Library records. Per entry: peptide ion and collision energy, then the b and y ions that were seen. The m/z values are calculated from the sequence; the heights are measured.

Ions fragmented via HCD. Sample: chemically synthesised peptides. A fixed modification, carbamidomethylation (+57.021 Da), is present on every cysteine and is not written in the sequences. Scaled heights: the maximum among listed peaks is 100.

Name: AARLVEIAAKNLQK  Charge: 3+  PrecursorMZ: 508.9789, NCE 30
143.081 <3> (b2)
147.113 <38> (y1)
256.171 <3> (b5++)
275.171 <4> (y2)
299.183 <1> (b3)
315.700 <6> (y5++)
320.692 <13> (b6++)
351.219 <14> (y6++)
377.235 <7> (b7++)
386.737 <20> (y7++)
388.255 <3> (y3)
412.267 <3> (b4)
412.753 <6> (b8++)
443.279 <25> (y8++)
502.298 <16> (y4)
507.801 <3> (y9++)
511.335 <17> (b5)
569.341 <14> (b11++)
613.877 <3> (y11++)
625.883 <12> (b12++)
630.393 <25> (y5)
640.378 <100> (b6)
689.912 <9> (b13++)
701.430 <35> (y6)
753.462 <35> (b7)
772.468 <30> (y7)
824.499 <19> (b8)
885.552 <4> (y8)
895.536 <17> (b9)

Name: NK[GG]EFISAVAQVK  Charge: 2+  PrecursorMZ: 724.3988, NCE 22
147.113 <14> (y1)
246.181 <5> (y2)
357.188 <62> (b2)
374.240 <10> (y3)
445.277 <28> (y4)
486.231 <34> (b3)
544.345 <10> (y5)
615.382 <15> (y6)
633.299 <21> (b4)
651.346 <4> (b11++)
667.377 <54> (y11++)
702.414 <61> (y7)
746.383 <34> (b5)
815.499 <38> (y8)
833.415 <11> (b6)
904.452 <4> (b7)
962.567 <70> (y9)
1003.521 <19> (b8)
1074.558 <9> (b9)
1091.609 <100> (y10)
1202.616 <9> (b10)
1301.685 <13> (b11)

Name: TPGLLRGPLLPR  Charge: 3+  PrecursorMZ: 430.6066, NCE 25
199.108 <8> (b2)
272.172 <2> (y2)
404.761 <2> (y7++)
461.303 <13> (y8++)
517.845 <10> (y9++)
546.356 <100> (y10++)
594.882 <40> (y11++)
595.393 <30> (y5)

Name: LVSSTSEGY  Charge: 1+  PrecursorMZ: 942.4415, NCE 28
182.081 <8> (y1)
213.160 <77> (b2)
239.103 <24> (y2)
300.192 <60> (b3)
368.145 <34> (y3)
387.224 <13> (b4)
455.177 <47> (y4)
488.271 <24> (b5)
556.225 <39> (y5)
575.304 <24> (b6)
643.257 <46> (y6)
704.346 <39> (b7)
730.289 <100> (y7)
761.368 <26> (b8)

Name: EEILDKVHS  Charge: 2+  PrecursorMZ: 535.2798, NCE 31
106.050 <2> (y1)
243.109 <77> (y2)
259.092 <100> (b2)
342.177 <15> (y3)
349.695 <18> (y6++)
372.177 <20> (b3)
406.237 <36> (y7++)
470.272 <27> (y4)
470.759 <9> (y8++)
482.759 <18> (b8++)
485.261 <2> (b4)
585.299 <76> (y5)
600.288 <1> (b5)
698.383 <98> (y6)
728.383 <1> (b6)
811.467 <46> (y7)
827.451 <5> (b7)
940.510 <3> (y8)

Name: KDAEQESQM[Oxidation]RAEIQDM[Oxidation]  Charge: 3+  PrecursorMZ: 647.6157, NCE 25
166.053 <30> (y1)
281.080 <53> (y2)
351.159 <1> (b6++)
409.139 <11> (y3)
522.223 <5> (y4)
610.272 <4> (b10++)
645.791 <7> (b11++)
701.310 <3> (b6)
710.312 <31> (b12++)
766.854 <59> (b13++)
788.342 <1> (b7)
830.883 <100> (b14++)
888.397 <59> (b15++)

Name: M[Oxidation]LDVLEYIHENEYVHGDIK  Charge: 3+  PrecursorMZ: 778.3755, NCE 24
147.113 <4> (y1)
260.197 <22> (y2)
261.127 <33> (b2)
376.154 <24> (b3)
432.245 <6> (y4)
475.222 <18> (b4)
569.304 <7> (y5)
588.306 <6> (b5)
668.373 <3> (y6)
670.815 <12> (y11++)
717.349 <3> (b6)
727.357 <6> (y12++)
751.845 <3> (b12++)
808.889 <17> (y13++)
831.436 <3> (y7)
873.410 <33> (y14++)
880.412 <3> (b7)
929.952 <71> (y15++)
979.486 <35> (y16++)
1037.000 <100> (y17++)
1074.521 <4> (y9)
1093.542 <12> (y18++)
1203.564 <4> (y10)
1340.623 <6> (y11)

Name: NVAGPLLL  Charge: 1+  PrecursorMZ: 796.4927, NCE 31
214.119 <51> (b2)
245.186 <44> (y2)
285.156 <30> (b3)
342.177 <19> (b4)
455.323 <100> (y4)
512.344 <33> (y5)
552.314 <40> (b6)
583.381 <16> (y6)
665.398 <42> (b7)

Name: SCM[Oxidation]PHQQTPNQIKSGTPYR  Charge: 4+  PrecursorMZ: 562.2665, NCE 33
175.119 <17> (y1)
248.070 <33> (b2)
395.105 <8> (b3)
404.719 <12> (y7++)
420.895 <8> (y11+++)
435.235 <15> (y3)
536.283 <4> (y4)
582.312 <8> (y10++)
585.636 <69> (y15+++)
593.304 <25> (y5)
617.987 <54> (y16+++)
629.217 <2> (b5)
630.838 <67> (y11++)
663.272 <4> (b11++)
666.999 <21> (y17+++)
680.336 <100> (y6)
720.342 <23> (y18+++)
745.392 <8> (y13++)
808.431 <71> (y7)
809.421 <42> (y14++)
877.950 <6> (y15++)
921.515 <15> (y8)
926.477 <12> (y16++)
986.382 <8> (b8)
1260.670 <4> (y11)

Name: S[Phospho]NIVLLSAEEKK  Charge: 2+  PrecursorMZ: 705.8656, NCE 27
147.113 <6> (y1)
275.208 <10> (y2)
282.049 <11> (b2)
395.133 <49> (b3)
404.250 <6> (y3)
494.201 <23> (b4)
508.803 <7> (y9++)
533.293 <5> (y4)
565.345 <11> (y10++)
604.330 <13> (y5)
607.285 <5> (b5)
691.362 <54> (y6)
720.369 <2> (b6)
804.446 <60> (y7)
917.530 <100> (y8)
1016.599 <94> (y9)
1129.683 <5> (y10)

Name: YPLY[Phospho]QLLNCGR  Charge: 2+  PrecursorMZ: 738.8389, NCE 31
175.119 <5> (y1)
232.140 <5> (y2)
261.123 <16> (b2)
374.207 <7> (b3)
392.171 <9> (y3)
506.214 <26> (y4)
608.781 <4> (y9++)
617.237 <8> (b4)
619.298 <26> (y5)
657.307 <100> (y10++)
732.382 <20> (y6)
745.296 <5> (b5)
858.380 <3> (b6)
860.441 <24> (y7)
971.464 <2> (b7)
1085.507 <1> (b8)
1103.470 <32> (y8)
1216.554 <22> (y9)
1313.607 <5> (y10)

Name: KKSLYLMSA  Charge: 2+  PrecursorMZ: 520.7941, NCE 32
177.087 <100> (y2)
257.197 <13> (b2)
308.127 <12> (y3)
310.692 <2> (b5++)
344.229 <3> (b3)
367.234 <3> (b6++)
432.754 <4> (b7++)
457.313 <10> (b4)
476.270 <3> (b8++)
620.377 <19> (b5)
733.461 <44> (b6)
864.501 <37> (b7)
951.533 <4> (b8)